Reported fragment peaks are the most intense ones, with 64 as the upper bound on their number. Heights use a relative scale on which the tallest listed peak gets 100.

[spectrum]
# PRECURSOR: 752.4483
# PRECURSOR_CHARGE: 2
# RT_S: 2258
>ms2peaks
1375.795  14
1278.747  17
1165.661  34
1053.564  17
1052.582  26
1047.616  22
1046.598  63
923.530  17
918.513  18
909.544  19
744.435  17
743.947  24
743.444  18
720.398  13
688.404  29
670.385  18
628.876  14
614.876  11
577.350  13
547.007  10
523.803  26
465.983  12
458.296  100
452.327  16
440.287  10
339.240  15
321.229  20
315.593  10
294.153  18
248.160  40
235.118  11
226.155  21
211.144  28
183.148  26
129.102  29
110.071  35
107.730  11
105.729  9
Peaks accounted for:
  248.160 y2 +TK
  458.296 y4 +PL
  923.530 y8
  1052.582 y9 +E
  1165.661 y10 +L
  1278.747 y11 +L
  1375.795 y12 +P
  688.404 y12++
  226.155 b2 +KP
  339.240 b3 +L
  452.327 b4 +L
  909.544 b8
  1046.598 b9 +H
  523.803 b9++
  628.876 b11++ +PL
  129.102 y1-H2O
  440.287 y4-H2O
  577.350 y5-H2O
  321.229 b3-H2O
  670.385 b12-H2O++
  743.444 p-H2O++
  743.947 p-NH3++
  183.148 internal PL-CO
  211.144 internal PL
  235.118 internal HP
  110.071 Imm-H
  1047.616 b9 13C
Proposed peptide: KPLLETNLHPLTK
Assignment confidence: confident, 99%
Theoretical neutral mass: 1502.8821 Da
Mass error: -0.0 ppm
Matched intensity: 83%
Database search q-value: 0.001
Stretches of unproven order: T6-L8, P10-L11, T12-K13

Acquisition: This one is from Coriolopsis gallica. The study tests whether the white-rot fungus Coriolopsis gallica degrades the fluoroquinolone antibiotic levofloxacin and which secreted enzymes may be involved. Secretomes of liquid cultures grown with or without levofloxacin (biological triplicates) were compared by shotgun proteomics. Recorded for this sample: strain: CLBE55 (BRFM 3473); material: culture supernatant (secretome); medium: M7 medium with 300 µM CuSO4. Proteolysis: trypsin. The experiment used Q Exactive HF as its mass spectrometer.